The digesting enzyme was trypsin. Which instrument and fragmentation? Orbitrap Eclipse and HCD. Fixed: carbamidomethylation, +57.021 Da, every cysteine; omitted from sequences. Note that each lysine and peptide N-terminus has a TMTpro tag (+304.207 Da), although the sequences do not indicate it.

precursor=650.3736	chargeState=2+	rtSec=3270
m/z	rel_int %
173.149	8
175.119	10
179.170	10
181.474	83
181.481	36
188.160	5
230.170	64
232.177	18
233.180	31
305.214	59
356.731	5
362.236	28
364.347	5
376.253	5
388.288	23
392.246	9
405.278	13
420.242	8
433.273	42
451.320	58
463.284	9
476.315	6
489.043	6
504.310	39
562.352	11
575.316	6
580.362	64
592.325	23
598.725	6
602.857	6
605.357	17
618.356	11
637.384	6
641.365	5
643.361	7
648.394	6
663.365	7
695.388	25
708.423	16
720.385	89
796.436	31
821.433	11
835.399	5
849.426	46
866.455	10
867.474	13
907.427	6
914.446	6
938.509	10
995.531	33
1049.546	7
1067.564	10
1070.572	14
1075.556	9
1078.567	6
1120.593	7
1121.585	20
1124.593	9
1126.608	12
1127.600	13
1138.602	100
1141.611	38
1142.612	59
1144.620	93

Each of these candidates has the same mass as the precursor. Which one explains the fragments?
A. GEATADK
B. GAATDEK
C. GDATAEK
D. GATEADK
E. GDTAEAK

B: GAATDEK. Matched fragment ions of the b and y series: 6 for A, 12 for B, 6 for C, 8 for D and 4 for E.

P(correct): 0.99
Fragment ions: 305.214 is whole tag, 362.236 is b1, 405.278 is a2, 433.273 is b2, 451.320 is y1, 476.315 is a3, 504.310 is b3, 562.352 is y2-H2O, 580.362 is y2, 605.357 is b4, 641.365 is precursor-H2O++, 695.388 is y3, 720.385 is b5, 796.436 is y4, 821.433 is a6, 849.426 is b6, 867.474 is y5, 938.509 is y6